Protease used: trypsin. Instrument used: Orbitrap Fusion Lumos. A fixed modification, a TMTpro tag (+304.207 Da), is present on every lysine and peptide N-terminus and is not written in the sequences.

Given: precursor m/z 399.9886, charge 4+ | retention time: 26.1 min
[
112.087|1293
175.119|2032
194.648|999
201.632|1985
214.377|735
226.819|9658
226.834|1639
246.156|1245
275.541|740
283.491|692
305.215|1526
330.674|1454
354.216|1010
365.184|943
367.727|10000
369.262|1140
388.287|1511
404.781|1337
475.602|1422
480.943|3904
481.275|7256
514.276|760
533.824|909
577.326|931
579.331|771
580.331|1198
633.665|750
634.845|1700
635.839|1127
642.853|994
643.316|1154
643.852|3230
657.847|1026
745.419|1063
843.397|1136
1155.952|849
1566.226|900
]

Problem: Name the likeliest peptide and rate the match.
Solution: KAEEEARR 99%

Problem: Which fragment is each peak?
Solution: 175.119 y(1), 201.632 y(3)^2+, 305.215 intact tag, 330.674 y(5)^2+, 404.781 b(2)^2+, 112.087 imm R-17, 643.316 y(5)-17, 369.262 b(1)^2+, 843.397 y(7)-17, 533.824 b(4)^2+, 514.276 y(4)-17

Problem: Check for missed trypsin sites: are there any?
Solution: Yes, 2: after K1 and R7.

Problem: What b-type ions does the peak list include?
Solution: b1, b2 and b4.